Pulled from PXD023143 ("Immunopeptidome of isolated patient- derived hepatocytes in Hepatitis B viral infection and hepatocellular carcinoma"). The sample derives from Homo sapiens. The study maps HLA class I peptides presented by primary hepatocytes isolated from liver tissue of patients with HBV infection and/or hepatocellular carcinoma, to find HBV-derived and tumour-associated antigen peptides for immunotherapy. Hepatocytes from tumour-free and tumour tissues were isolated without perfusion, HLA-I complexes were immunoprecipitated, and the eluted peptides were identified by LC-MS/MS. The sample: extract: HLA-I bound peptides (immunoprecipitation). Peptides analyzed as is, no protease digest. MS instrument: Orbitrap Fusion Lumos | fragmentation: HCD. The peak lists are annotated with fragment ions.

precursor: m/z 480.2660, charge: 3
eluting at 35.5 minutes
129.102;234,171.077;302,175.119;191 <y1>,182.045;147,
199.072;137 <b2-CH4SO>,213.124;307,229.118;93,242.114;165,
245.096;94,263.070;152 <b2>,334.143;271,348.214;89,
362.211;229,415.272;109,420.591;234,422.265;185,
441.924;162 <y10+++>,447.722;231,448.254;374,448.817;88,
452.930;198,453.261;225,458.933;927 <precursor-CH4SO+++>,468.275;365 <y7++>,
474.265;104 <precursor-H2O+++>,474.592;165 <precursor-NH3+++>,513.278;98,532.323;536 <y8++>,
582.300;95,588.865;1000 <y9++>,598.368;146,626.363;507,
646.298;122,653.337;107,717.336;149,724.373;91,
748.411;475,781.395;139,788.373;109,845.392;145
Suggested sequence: DM(ox)LKIRSEFKR
Certainty: high, 90%
Mods: oxidation on M2; Precursor mass error: -0.0 ppm; Bond coverage: 5 of 10; Observed mass: 1437.776 Da; Order not shown by the fragments: I5-K10